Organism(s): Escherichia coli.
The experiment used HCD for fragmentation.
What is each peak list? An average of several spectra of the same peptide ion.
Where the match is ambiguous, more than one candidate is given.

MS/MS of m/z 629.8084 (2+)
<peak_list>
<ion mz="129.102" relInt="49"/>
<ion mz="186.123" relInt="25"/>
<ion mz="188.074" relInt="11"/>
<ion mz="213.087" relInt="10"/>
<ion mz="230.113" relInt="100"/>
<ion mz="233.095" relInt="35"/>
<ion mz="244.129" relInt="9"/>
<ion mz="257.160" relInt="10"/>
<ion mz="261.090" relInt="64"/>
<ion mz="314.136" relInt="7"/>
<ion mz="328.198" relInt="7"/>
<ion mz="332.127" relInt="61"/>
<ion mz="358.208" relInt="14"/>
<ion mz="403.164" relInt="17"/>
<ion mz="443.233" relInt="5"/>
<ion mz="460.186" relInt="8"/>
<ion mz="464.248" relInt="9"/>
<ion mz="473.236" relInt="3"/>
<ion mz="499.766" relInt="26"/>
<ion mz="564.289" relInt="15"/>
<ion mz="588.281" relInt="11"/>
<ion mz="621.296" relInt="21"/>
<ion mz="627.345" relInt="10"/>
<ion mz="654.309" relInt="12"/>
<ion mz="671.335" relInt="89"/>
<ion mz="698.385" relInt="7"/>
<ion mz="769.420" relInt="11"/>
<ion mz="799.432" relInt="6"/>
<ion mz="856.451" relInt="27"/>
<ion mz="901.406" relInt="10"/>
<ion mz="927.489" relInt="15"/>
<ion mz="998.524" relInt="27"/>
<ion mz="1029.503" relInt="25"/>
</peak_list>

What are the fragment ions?
m/z 230.113: y2
m/z 358.208: y3
m/z 473.236: y4
m/z 671.335: y6
m/z 799.432: y7
m/z 856.451: y8
m/z 927.489: y9
m/z 464.248: y9^2
m/z 998.524: y10
m/z 499.766: y10^2
m/z 564.289: y11^2
m/z 261.090: b2
m/z 332.127: b3
m/z 403.164: b4
m/z 460.186: b5
m/z 588.281: b6
m/z 901.406: b9
m/z 1029.503: b10
m/z 213.087: y2-NH3
m/z 654.309: y6-NH3
m/z 233.095: a2
m/z 621.296: parent-NH3^2
m/z 186.123: int GK
m/z 244.129: int DK
m/z 257.160: int AGK
m/z 314.136: int PTD
m/z 328.198: int AAGK

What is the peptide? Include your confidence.
MEAAGKPTDKPN (very strong, 99%)

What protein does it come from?
Glutamate decarboxylase alpha (gadA, P69908), residues 145 to 156 (shared; other genes: 1).

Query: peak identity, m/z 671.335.
m/z 671.335 is y6: the last 6 residues (PTDKPN), charge 1+.